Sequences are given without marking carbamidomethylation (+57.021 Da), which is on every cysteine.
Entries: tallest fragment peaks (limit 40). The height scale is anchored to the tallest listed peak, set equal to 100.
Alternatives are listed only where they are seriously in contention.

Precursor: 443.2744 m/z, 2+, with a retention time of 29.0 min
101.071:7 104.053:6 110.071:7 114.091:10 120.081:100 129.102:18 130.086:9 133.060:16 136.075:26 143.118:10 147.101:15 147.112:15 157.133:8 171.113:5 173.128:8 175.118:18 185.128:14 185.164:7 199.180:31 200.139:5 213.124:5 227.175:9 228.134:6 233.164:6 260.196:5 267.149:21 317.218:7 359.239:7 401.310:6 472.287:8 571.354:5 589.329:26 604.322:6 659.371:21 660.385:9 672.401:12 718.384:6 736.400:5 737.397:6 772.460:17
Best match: ILDNIGLK
Est. probability: 99%
Modified residues: none; Error: +1.3 ppm; Matched intensity: 25%; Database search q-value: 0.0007; Neutral mass: 884.534 Da; Order not fixed by the main ion series: D3-I5
Assigned peaks:
199.180: a2
659.371: y6
129.102: y1-H2O
772.460: y7
147.112: y1
227.175: b2
130.086: y1-NH3
317.218: y3
260.196: y2

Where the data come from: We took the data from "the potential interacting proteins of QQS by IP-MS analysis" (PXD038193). organism=Arabidopsis thaliana. Experimental condition: material: anthers; time: flower stage 12-15; genotype: QQS overexpression (35S:QQS-GFP); extract: anti-GFP immunoprecipitation. The digesting enzyme was trypsin. MS instrument: LTQ | fragmentation: HCD.